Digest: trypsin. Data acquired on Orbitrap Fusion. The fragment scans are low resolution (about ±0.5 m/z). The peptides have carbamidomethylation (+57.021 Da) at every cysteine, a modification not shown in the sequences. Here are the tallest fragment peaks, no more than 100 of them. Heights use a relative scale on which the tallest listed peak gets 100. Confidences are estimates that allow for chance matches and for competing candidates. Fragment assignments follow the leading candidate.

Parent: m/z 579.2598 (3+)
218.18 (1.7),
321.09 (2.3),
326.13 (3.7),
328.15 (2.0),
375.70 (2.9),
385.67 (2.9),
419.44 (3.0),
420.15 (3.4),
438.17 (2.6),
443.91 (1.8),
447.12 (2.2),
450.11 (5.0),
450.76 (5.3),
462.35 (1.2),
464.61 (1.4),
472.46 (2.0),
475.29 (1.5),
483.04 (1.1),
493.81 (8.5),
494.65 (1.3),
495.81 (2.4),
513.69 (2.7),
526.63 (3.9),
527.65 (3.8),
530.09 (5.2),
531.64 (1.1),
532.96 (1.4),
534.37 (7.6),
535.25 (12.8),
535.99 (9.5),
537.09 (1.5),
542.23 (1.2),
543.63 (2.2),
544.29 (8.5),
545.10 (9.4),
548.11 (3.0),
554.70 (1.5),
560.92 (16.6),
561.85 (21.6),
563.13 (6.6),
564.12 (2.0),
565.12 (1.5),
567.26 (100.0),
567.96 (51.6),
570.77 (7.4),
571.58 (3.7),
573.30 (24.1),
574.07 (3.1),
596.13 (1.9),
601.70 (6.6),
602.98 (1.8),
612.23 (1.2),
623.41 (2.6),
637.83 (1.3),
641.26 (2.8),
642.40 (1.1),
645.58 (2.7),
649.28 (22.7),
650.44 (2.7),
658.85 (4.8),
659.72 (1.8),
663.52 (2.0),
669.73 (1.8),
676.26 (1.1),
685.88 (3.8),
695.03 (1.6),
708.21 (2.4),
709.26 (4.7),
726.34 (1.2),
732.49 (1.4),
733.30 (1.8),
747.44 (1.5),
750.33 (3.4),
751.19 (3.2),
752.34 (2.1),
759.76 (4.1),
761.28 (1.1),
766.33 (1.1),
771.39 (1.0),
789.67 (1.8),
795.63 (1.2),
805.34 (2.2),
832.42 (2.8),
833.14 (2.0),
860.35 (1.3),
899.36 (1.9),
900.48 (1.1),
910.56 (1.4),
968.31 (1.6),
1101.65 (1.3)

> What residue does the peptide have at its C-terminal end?
Lysine (K).

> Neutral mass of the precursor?
In daltons, 1734.758, from (m/z − 1.00728) × 3.

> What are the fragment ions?
447.12 [y4+], 534.37 [y5+ +S], 649.28 [y6+ +D], 750.33 [y7+ +T], 375.70 [y7++], 419.44 [y8++ +S], 641.26 [b6+], 385.67 [b7++ +E], 450.11 [b8++ +E], 493.81 [b9++ +S], 544.29 [b10++ +T], 601.70 [b11++ +D], 535.25 [b10-H2O++ or y15-H2O+++], 573.30 [precursor-H2O+++], 642.40 [b6+ M+1], 650.44 [y6+ M+1]

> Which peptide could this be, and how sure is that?
DSSHTIEESTDSVNSK
ID confidence: almost certain, 99%